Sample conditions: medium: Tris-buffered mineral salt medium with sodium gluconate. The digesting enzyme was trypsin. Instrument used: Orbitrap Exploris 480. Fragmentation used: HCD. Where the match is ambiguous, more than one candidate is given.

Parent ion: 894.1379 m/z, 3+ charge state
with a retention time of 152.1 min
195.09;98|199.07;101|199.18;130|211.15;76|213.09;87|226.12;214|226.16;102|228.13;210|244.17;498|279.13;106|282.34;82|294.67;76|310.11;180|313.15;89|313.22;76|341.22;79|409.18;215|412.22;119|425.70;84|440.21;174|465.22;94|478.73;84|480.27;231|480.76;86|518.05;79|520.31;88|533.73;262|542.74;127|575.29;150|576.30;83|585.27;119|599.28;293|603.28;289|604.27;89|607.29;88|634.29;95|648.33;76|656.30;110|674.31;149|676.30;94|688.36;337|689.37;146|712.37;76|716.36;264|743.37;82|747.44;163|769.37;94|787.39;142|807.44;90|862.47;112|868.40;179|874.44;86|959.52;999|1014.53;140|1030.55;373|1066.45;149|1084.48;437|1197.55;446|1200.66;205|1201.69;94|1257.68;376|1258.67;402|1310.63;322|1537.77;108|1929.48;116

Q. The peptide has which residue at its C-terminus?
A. K, that is, lysine.

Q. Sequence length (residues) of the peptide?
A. It contains 26 residues.

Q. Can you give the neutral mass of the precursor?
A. 2679.392 Da, from (m/z − 1.00728) × 3.

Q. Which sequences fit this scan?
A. GHDVPQSFSEILLGGLAPDGGLYLPK, almost certain, 99%

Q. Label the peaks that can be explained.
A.
y2	244.17
y4	520.31
y7	747.44
y8	862.47
y9	959.52
y9++	480.27
y10	1030.55
y12	1200.66
y13	1257.68
b2	195.09
b3	310.11
b4	409.18
b6	634.29
b8	868.40
b10	1084.48
b10++	542.74
b11	1197.55
b11++	599.28
b12	1310.63
b13++	712.37
b15	1537.77
b15++	769.37
y2-H2O	226.16
b8-H2O++	425.70
b10-H2O	1066.45
b10-H2O++	533.73
int(LP)	211.15
int(PD)	213.09
int(PQ)	226.12
int(LGG)	228.13
int(PQS)	313.15
int(LLGG)	341.22
int(VPQS)	412.22
int(DVPQ)	440.21
int(PDGGLY)	603.28
y13 isotope	1258.67

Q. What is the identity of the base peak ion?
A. m/z 959.52 is labelled y9, which refers to the last 9 residues (PDGGLYLPK), charge 1+.

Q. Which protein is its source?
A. Threonine synthase (thrC, Q1LLY2), residues 8 to 33.

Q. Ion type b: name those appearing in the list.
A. b2, b3, b4, b6, b8, b10, b11, b12, b13 and b15.